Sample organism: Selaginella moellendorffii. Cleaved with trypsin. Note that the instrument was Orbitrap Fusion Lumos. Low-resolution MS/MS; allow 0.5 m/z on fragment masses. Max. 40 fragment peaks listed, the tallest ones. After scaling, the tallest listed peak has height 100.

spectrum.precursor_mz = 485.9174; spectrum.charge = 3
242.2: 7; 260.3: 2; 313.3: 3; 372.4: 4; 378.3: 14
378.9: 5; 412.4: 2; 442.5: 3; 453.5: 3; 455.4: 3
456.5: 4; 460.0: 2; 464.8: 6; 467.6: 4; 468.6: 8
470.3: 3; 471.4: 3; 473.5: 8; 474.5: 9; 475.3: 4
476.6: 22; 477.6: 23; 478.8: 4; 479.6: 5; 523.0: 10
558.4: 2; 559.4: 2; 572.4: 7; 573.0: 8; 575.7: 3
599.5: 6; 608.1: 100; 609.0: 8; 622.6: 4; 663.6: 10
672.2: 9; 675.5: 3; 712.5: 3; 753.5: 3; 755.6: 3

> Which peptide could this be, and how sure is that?
LQAVVVNGSM(ox)EHR
Probability: 0.95

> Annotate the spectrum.
242.2,b2+
313.3,b3+
473.5,y8++
523.0,y9++
572.4,y10++
608.1,y11++
672.2,y12++

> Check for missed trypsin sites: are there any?
Zero.

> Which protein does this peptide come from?
cysteine desulfurase (SELMODRAFT_105841, D8S0K7), residues 289 to 301; number of other genes with the same peptide: 1.

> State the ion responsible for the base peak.
At m/z 608.1 the ion is y11++, which denotes the last 11 residues (AVVVNGSMEHR), charge 2+.

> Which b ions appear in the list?
b2 and b3.